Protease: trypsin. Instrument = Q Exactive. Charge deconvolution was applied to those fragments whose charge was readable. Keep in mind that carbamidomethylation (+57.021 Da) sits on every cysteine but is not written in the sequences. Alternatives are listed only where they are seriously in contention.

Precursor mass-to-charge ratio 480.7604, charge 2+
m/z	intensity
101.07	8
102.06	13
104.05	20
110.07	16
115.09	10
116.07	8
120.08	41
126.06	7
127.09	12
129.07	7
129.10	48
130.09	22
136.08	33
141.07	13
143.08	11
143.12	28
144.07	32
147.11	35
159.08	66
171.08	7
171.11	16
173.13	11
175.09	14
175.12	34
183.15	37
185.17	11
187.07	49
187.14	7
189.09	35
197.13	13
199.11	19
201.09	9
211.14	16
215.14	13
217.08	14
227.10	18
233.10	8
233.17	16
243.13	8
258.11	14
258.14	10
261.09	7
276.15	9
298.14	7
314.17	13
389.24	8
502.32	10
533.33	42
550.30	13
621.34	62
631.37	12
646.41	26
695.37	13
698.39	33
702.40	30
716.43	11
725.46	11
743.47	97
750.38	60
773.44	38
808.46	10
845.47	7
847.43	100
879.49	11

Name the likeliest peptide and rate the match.
1. LPEAFVER (0.90)

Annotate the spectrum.
m/z 847.43: y7
m/z 621.34: y5
m/z 750.38: y6
m/z 120.08: immonium F
m/z 183.15: a2
m/z 175.12: y1
m/z 211.14: b2
m/z 102.06: immonium E
m/z 550.30: y4
m/z 298.14: internal-PEA
Probable co-eluting peptide: DAAAELLEK, 2+, precursor 480.26. Ions: y1 147.11, b2 187.07, b3 258.11, y2 276.15, y3 389.24, y4 502.32, y5 631.37, y6 702.40, y7 773.44